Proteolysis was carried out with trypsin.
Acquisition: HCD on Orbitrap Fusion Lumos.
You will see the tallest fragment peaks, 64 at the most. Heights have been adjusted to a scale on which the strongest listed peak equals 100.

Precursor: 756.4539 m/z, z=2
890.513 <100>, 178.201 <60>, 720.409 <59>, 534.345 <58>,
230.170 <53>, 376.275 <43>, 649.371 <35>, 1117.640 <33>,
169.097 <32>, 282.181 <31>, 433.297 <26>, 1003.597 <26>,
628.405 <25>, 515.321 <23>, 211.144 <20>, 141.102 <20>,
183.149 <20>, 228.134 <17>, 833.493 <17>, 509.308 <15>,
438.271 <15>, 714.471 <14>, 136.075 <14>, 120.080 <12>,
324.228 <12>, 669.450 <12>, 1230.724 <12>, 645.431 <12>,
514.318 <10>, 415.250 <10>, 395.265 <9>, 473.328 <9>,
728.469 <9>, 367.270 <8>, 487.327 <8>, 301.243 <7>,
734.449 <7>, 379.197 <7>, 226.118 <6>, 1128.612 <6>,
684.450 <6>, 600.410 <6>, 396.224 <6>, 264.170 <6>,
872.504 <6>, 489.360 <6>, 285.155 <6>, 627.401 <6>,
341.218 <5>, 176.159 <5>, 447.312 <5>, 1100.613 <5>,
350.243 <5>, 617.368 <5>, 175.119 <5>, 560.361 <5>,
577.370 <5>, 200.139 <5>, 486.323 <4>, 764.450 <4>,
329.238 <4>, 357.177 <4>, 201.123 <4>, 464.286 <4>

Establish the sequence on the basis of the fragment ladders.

The precursor's neutral mass is 1510.893 Da, given m/z 756.4539 and charge 2+.

y ladder, starting at 19.018 for water plus a proton, read from the C-terminus:
y1 376.275: +357.257 = K(+229.16)
y2 433.297: +57.022 = G
y3 534.345: +101.048 = T
y4 649.371: +115.026 = D
y5 720.409: +71.038 = A
y6 833.493: +113.084 = L/I
y7 890.513: +57.020 = G
y8 1003.597: +113.084 = L/I
y9 1117.640: +114.043 = N
y10 1230.724: +113.084 = L/I
From the end of the y ladder to the whole peptide (MH+): 281.18 = residues not identified by this step

Take a proton (1.007) as the start and read the b series from the N-terminus:
b2 169.097: +168.090 = possibly A + P
b3 282.181: +113.084 = L/I
b4 395.265: +113.084 = L/I
b5 509.308: +114.043 = N

From these steps alone: {168.090}LLNLGLADTGK[+229.1629]. L = Leu or Ile.

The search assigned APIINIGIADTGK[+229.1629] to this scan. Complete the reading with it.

Gap 168.090 -> AP (168.090)
Whole peptide: calculated 1510.892 Da, measured 1510.893.

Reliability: near certain, 99%
Ions assigned: 141.10 a2; 169.10 b2; 183.15 int(PI-CO); 200.14 int(IN-CO); 211.14 int(PI); 228.13 int(IN); 230.17 tag ion; 264.17 b3-H2O; 282.18 b3; 285.16 int(NIG); 324.23 int(PII); 341.22 int(IIN); 357.18 int(GIAD); 367.27 a4; 376.28 y1; 395.27 b4; 433.30 y2; 438.27 int(PIIN); 509.31 b5; 534.35 y3; 649.37 y4; 720.41 y5; 833.49 y6; 872.50 y7-H2O; 890.51 y7; 1003.60 y8; 1100.61 y9-NH3; 1117.64 y9; 1230.72 y10